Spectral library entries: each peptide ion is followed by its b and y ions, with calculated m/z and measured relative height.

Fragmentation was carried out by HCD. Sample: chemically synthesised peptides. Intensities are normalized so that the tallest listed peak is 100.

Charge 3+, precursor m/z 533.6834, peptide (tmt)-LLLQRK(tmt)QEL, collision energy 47
132.102 (12) y1
343.254 (91) b1
427.295 (4) b5^2
451.785 (2) y5^2
456.338 (100) b2
515.814 (4) y6^2
569.422 (37) b3
572.356 (9) y7^2
605.924 (2) b6^2
628.898 (10) y8^2
697.481 (12) b4
746.461 (9) y4
853.582 (8) b5
1143.705 (1) y7

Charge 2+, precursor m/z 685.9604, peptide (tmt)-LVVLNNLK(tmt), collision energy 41
343.254 (98) b1
376.276 (47) y1
442.323 (100) b2
489.360 (21) y2
541.391 (64) b3
603.403 (19) y3
654.475 (26) b4
717.446 (31) y4
768.518 (19) b5
830.530 (33) y5
882.561 (18) b6
929.598 (22) y6
995.645 (4) b7
1028.667 (15) y7

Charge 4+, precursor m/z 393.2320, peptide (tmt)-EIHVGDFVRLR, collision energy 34
175.119 (24) y1
222.656 (4) y3^2
272.190 (3) y4^2
288.203 (9) y2
305.182 (50) b3^2
345.724 (100) y5^2
354.716 (4) b4^2
359.213 (66) b1
366.877 (30) y9^3
383.226 (3) b5^2
403.238 (6) y6^2
404.572 (4) y10^3
428.242 (1) b9^3
431.748 (72) y7^2
440.740 (17) b6^2
444.304 (13) y3
472.297 (48) b2
481.283 (69) y8^2
514.274 (2) b7^2
549.812 (6) y9^2
606.354 (1) y10^2
609.356 (9) b3
805.468 (1) y6

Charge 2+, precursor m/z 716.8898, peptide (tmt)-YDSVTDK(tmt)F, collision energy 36
166.086 (8) y1
393.234 (23) b1
508.260 (78) b2
523.344 (100) y2
595.292 (38) b3
634.350 (12) b7^2
638.371 (15) y3
694.361 (25) b4
739.419 (35) y4
795.409 (12) b5
838.487 (13) y5
910.436 (87) b6
925.519 (41) y6
1040.546 (23) y7

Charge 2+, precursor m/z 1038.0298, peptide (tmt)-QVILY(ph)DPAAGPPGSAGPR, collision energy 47
175.119 (10) y1
272.172 (7) y2
329.193 (6) y3
358.229 (100) b1
400.230 (6) y4
457.297 (54) b2
469.246 (2) y11^2
487.262 (2) y5
570.381 (28) b3
641.337 (4) y7
683.465 (9) b4
738.389 (9) y8
795.411 (8) y9
866.448 (4) y10
926.495 (2) b5
937.485 (2) y11
1034.538 (52) y12
1041.522 (6) b6